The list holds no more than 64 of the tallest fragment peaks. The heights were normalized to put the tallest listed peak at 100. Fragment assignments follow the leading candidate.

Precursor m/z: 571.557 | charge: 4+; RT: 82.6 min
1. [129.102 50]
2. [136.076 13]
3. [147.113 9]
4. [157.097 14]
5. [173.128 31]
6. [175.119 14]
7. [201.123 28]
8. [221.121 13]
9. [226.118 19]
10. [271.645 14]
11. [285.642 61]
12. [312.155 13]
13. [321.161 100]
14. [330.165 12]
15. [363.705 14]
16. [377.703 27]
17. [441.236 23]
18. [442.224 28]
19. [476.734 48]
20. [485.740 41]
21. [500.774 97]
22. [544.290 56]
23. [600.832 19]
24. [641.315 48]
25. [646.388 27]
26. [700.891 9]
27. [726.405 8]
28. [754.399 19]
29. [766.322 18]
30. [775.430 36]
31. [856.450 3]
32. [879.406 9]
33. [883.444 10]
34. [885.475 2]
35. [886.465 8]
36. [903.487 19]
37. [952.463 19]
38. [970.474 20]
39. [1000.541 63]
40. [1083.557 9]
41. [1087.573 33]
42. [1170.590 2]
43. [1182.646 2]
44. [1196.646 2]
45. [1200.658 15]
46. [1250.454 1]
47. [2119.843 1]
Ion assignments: internal SI-CO = 173.128 | y1+ = 175.119 | internal SI = 201.123 | b3++ = 221.121 | internal PQ = 226.118 | b4++ = 285.642 | b5-H2O++ = 312.155 | b5++ = 321.161 | internal LES = 330.165 | b6++ = 377.703 | b3+ = 441.236 | b7++ = 442.224 | b8-H2O++ = 476.734 | b8++ = 485.740 | y8++ = 500.774 | y9++ = 544.290 | y10++ = 600.832 | b5+ = 641.315 | y5+ = 646.388 | y12++ = 700.891 | a6+ = 726.405 | b6+ = 754.399 | y6+ = 775.430 | b7+ = 883.444 | y7-H2O+ = 885.475 | y7-NH3+ = 886.465 | y7+ = 903.487 | b8-H2O+ = 952.463 | b8+ = 970.474 | y8+ = 1000.541 | b9+ = 1083.557 | y9+ = 1087.573 | y10-H2O+ = 1182.646 | b10+ = 1196.646 | y10+ = 1200.658
ID: RFHEALESILSPQETLKER (99%)
Elemental formula: C100H163N29O32; Calculated monoisotopic mass: 2282.2019 Da; Intensity explained: 87%; From protein: Mitochondrial genome maintenance exonuclease 1 (MGME1, Q9BQP7); Position in protein: 178-196

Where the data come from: Species: Homo sapiens. The proteins were cleaved with trypsin. Instrument and fragmentation method: Orbitrap Exploris 480, HCD.